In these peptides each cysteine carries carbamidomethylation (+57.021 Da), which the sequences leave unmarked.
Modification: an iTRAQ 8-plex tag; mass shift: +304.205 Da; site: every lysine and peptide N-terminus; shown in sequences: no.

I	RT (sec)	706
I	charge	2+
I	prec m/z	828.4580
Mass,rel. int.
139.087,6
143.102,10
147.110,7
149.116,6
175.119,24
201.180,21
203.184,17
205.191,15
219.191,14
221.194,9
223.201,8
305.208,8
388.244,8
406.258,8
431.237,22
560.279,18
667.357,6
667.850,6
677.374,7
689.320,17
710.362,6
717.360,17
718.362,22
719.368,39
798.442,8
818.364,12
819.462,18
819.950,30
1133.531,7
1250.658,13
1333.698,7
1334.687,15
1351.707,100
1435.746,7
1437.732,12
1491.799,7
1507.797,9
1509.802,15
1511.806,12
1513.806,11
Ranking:
1) TKEEEQQR - 99%
Calculated mass: 1654.9100 Da; Mass error: -5.1 ppm; Matched intensity: 28%; Cleavages seen: 7 of 7
Assignments: 175.12 = y1 | 406.26 = b1 | 431.24 = y3 | 560.28 = y4 | 677.37 = b6²⁺ | 689.32 = y5 | 818.36 = y6 | 819.46 = p-H2O²⁺ | 819.95 = p-NH3²⁺ | 1250.66 = y7

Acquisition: Sample source (organism): Sus scrofa domesticus. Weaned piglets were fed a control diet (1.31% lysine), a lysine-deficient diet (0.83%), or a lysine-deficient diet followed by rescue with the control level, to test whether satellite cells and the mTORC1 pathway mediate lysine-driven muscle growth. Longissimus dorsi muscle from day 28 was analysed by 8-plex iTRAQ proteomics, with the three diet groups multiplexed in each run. The sample: run type: fraction series; strain: Duroc x Landrace x Large White crossbred; material: longissimus dorsi skeletal muscle; multiplexed diets: control (1.31% lysine), lysine deficiency (0.83% lysine), lysine rescue, pooled reference; fraction: 14. Peptides were produced with trypsin as the protease. Tandem mass spectra were obtained on Orbitrap Fusion by means of HCD fragmentation.